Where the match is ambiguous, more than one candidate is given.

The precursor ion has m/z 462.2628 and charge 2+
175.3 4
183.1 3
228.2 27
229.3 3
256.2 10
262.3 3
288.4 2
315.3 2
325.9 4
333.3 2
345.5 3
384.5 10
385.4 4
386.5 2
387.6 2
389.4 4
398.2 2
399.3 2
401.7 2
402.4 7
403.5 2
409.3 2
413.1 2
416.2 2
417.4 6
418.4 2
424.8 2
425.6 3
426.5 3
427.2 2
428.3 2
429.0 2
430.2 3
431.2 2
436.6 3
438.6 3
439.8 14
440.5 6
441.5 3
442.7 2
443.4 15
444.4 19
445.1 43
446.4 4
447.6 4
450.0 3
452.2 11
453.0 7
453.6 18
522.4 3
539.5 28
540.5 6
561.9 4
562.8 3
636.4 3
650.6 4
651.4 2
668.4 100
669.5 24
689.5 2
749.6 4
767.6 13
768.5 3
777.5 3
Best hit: [+57.0215]-VVEHNIR (80%)
Precursor neutral mass: 922.511 Da
Peaks accounted for:
* 175.3 = y(1)
* 228.2 = a(2)
* 256.2 = b(2)
* 288.4 = y(2)
* 384.5 = y(6)^2+
* 402.4 = y(3)
* 403.5 = y(3) M+1
* 453.6 = parent-H2O^2+
* 539.5 = y(4)
* 540.5 = y(4) M+1
* 636.4 = b(5)
* 650.6 = y(5)-H2O
* 668.4 = y(5)
* 669.5 = y(5) M+1
* 767.6 = y(6)
* 768.5 = y(6) M+1

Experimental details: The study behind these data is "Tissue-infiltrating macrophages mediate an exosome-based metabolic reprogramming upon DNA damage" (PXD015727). Source species: Mus musculus. The peptides come from proteins digested with trypsin. The instrument in this experiment was LTQ Orbitrap. Low-resolution MS/MS; allow 0.5 m/z on fragment masses.